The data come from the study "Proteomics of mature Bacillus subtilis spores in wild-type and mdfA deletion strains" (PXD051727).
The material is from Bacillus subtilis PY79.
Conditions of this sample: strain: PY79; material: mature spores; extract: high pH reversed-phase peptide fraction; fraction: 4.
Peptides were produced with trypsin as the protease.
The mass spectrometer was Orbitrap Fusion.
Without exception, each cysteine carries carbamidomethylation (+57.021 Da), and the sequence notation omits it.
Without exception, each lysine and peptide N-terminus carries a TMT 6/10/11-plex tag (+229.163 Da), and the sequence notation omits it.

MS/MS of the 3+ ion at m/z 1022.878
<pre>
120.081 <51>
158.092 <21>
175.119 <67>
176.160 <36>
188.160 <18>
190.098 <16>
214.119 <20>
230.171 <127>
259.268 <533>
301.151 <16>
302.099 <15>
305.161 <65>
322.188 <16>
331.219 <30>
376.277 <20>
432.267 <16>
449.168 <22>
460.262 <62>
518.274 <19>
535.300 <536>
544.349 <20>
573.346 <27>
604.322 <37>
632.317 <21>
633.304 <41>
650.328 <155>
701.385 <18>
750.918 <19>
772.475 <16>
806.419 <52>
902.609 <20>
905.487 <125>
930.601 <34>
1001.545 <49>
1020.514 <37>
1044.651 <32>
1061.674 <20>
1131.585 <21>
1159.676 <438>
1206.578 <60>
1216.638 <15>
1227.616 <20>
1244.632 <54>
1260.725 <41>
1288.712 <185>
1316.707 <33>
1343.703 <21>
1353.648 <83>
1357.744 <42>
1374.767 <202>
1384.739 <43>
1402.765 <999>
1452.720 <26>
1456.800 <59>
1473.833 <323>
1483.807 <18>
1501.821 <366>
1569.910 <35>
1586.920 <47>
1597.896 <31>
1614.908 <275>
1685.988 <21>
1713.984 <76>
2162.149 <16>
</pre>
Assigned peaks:
mz,ion
175.119,y1 +R
322.188,y2 +F
535.300,y5 +GGV
650.328,y6 +N(+0.98)
806.419,y8 +GV
905.487,y9 +V
1020.514,y10 +D
1206.578,y12 +GE
1353.648,y13 +F
1452.720,y14 +V
331.219,b1 +T
460.262,b2 +E
573.346,b3 +L
930.601,b4 +K
1044.651,b5 +N
1159.676,b6 +D
1288.712,b7 +E
1402.765,b8 +N
1501.821,b9 +V
1614.908,b10 +L
1713.984,b11 +V
2162.149,b15
158.092,y1-NH3
305.161,y2-NH3
518.274,y5-NH3
633.304,y6-NH3
1384.739,b8-H2O
1597.896,b10-NH3
432.267,a2
902.609,a4
1260.725,a7
1374.767,a8
1473.833,a9
1586.920,a10
1685.988,a11
214.119,int. NV
302.099,int. GED
449.168,int. FGED
120.081,imm F
230.171,tag ion
Candidate peptides: {"TELKNDENVLVFGEDVGVN(+0.98)GGVFR": 0.99}
Cleavages seen: 19 of 23; Species: Bacillus subtilis; Precursor neutral mass: 3065.612 Da; Residues whose order the peaks leave open: G13-E14, G17-V18, G20-V22